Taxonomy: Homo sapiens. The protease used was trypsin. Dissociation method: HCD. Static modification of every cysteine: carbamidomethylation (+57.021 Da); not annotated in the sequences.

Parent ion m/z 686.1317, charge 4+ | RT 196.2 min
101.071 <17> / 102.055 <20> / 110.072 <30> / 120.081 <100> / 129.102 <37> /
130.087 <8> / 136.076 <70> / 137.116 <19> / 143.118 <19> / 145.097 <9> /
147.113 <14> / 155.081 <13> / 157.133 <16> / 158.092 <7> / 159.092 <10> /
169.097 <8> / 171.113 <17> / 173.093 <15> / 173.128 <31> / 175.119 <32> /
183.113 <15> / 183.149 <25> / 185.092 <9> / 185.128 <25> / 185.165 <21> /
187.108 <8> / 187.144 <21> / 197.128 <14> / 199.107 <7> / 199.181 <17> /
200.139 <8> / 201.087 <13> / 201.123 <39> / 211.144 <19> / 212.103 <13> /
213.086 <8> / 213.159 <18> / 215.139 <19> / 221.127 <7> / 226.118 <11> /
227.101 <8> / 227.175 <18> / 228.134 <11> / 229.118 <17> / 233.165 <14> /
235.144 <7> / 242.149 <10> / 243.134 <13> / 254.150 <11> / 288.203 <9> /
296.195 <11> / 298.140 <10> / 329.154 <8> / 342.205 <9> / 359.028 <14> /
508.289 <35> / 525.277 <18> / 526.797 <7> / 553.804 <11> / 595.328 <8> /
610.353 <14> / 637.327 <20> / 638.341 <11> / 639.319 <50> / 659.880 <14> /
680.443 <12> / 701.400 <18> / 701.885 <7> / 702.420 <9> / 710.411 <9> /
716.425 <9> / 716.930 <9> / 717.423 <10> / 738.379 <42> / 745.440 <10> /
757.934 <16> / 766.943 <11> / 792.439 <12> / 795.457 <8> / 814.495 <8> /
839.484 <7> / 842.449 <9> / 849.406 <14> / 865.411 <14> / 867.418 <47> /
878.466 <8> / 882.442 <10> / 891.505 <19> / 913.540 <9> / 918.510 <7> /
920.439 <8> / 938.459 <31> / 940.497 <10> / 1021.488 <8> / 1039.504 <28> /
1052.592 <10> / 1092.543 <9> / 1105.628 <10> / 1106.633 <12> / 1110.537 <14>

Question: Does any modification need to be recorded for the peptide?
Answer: None.

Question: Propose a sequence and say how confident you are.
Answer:
1. GRDPVNPEKLLVITVATAETEGYLR (99%)

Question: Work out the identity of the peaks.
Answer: {"102.055": "immonium E", "136.076": "immonium Y", "158.092": "y1-NH3", "175.119": "y1", "288.203": "y2", "329.154": "b3", "508.289": "y4", "525.277": "b5", "553.804": "b10++", "610.353": "b11++", "637.327": "y5", "639.319": "b6", "659.880": "b12++", "716.425": "b13++", "716.930": "b13++ isotope", "738.379": "y6", "757.934": "b14-H2O++", "766.943": "b14++", "849.406": "y7-H2O", "865.411": "b8", "867.418": "y7", "920.439": "y8-H2O", "938.459": "y8", "1021.488": "y9-H2O", "1039.504": "y9", "1092.543": "y10-H2O", "1110.537": "y10"}

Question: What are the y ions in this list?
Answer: y1, y2, y4, y5, y6, y7, y8, y9 and y10.

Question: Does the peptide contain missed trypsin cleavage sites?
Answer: Count: 2. Location: after R2 and K9.

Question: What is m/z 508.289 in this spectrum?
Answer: Identity of m/z 508.289: y4 - the last 4 residues (GYLR), charge 1+.

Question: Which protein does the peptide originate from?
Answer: Multifunctional procollagen lysine hydroxylase and glycosyltransferase LH3 (PLOD3, O60568), residues 30 to 54.